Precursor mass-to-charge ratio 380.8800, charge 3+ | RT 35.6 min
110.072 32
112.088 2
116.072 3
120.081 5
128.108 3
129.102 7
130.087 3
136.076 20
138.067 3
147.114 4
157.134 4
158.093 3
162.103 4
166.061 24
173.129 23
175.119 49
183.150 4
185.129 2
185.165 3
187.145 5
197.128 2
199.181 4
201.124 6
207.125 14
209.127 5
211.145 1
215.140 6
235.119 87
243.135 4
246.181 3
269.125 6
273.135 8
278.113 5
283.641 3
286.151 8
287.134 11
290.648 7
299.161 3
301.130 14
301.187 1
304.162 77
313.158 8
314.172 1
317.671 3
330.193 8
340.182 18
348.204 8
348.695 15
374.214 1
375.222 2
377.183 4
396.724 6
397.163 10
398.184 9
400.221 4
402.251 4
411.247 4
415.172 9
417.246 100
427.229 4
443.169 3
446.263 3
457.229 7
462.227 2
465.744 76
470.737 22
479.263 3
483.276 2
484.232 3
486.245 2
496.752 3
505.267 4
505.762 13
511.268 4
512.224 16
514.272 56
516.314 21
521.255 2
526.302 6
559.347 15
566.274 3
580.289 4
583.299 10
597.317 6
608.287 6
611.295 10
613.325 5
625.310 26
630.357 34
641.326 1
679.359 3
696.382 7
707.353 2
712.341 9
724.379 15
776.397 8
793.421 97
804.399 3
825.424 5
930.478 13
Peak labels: 175.119 is y1, 304.162 is y2, 417.246 is y3, 209.127 is y3^2, 516.314 is y4, 630.357 is y5, 793.421 is y6, 930.478 is y7, 465.744 is y7^2, 514.272 is y8^2, 211.145 is b2, 348.204 is b3, 511.268 is b4, 625.310 is b5, 313.158 is b5^2, 724.379 is b6, 158.093 is y1-17, 286.151 is y2-18, 287.134 is y2-17, 400.221 is y3-17, 613.325 is y5-17, 776.397 is y6-17, 457.229 is y7-17^2, 505.267 is y8-18^2, 505.762 is y8-17^2, 330.193 is b3-18, 608.287 is b5-17, 707.353 is b6-17, 183.150 is a2, 597.317 is a5, 696.382 is a6, 207.125 is internal PH-28, 215.140 is internal IE-28, 235.119 is internal PH, 243.135 is internal IE, 273.135 is internal HY-28, 278.113 is internal YN, 301.130 is internal HY, 377.183 is internal YNV, 398.184 is internal PHY, 415.172 is internal HYN, 512.224 is internal PHYN, 611.295 is internal PHYNV, 110.072 is imm(H), 112.088 is imm(R-17), 136.076 is imm(Y)
Best hit: LPHYNVIER 0.99
Formula: C52H81N15O14 | Theoretical neutral mass: 1139.6087 Da | Error: +8.3 ppm | Share of listed intensity explained: 75% | Cleavages seen: 8 of 8

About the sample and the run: The sample material stems from Homo sapiens. Fragmented using HCD.